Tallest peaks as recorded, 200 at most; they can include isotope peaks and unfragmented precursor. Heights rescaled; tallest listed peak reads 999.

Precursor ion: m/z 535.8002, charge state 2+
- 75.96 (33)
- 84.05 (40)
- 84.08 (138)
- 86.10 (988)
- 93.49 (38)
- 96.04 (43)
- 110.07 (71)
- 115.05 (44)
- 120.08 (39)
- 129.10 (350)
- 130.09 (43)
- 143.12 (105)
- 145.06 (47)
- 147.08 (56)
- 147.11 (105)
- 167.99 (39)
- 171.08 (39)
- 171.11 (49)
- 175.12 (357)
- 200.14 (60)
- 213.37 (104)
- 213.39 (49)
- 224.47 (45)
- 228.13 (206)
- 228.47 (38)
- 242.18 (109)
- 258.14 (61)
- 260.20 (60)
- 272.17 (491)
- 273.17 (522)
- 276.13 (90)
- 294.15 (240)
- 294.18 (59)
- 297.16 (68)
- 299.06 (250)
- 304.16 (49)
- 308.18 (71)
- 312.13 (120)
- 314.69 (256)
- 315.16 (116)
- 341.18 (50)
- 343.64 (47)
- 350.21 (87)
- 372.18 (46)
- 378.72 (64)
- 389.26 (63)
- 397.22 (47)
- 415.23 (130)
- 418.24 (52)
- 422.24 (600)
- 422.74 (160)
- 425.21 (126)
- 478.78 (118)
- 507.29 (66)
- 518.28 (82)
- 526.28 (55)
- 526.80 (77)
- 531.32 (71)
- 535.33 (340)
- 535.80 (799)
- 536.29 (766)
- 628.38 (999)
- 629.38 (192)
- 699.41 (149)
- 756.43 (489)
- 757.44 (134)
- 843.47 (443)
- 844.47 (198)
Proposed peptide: GGLSGAPLKDR (0.99)
Modified residues: none
Precursor error: -2.0 ppm
Intensity explained: 61%
Backbone bonds with an ion: 8 of 10
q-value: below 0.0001
Source protein: Dihydroorotate dehydrogenase (quinone) (pyrD, A0ABY0ULW7)
Location: 269-279
Neutral mass: 1069.586 Da
Residues the ladder does not order: K9-D10
Assignments:
  84.08 imm(K-NH3)
  86.10 imm(L/I)
  115.05 b2
  143.12 int(GL-CO)
  145.06 int(SG)
  171.11 int(GL)
  175.12 y1
  200.14 a3
  228.13 b3
  242.18 int(LK)
  258.14 int(GLS)
  297.16 b4-H2O
  314.69 y5 2+
  315.16 b4
  350.21 y6 2+
  372.18 b5
  378.72 y7 2+
  418.24 y3
  422.24 y8 2+
  422.74 y8 2+ iso1
  425.21 b6-H2O
  478.78 y9 2+
  526.80 precursor-H2O 2+
  531.32 y4
  535.80 precursor 2+
  628.38 y5
  629.38 y5 iso1
  699.41 y6
  756.43 y7
  757.44 y7 iso1
  843.47 y8
  844.47 y8 iso1

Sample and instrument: Sample: Maribacter sp. MAR_2009_72. The study asks how particle-associated Maribacter strains degrade laminarin without a canonical polysaccharide utilization locus. Maribacter sp. MAR_2009_72 was grown on limiting casamino acids alone or with added laminarin, glucose or galactose, in triplicate cultures, and whole-cell proteomes were compared. Conditions of this sample: strain: MAR_2009_72 (DSM 29384); material: cells; medium: HaHa_100V with 0.3 g/L casamino acids; treatment: galactose; dose: 2 g/L; time: harvest at OD600 0.25. Proteolysis was carried out with trypsin. Fragmentation by HCD; spectra measured on Q Exactive HF.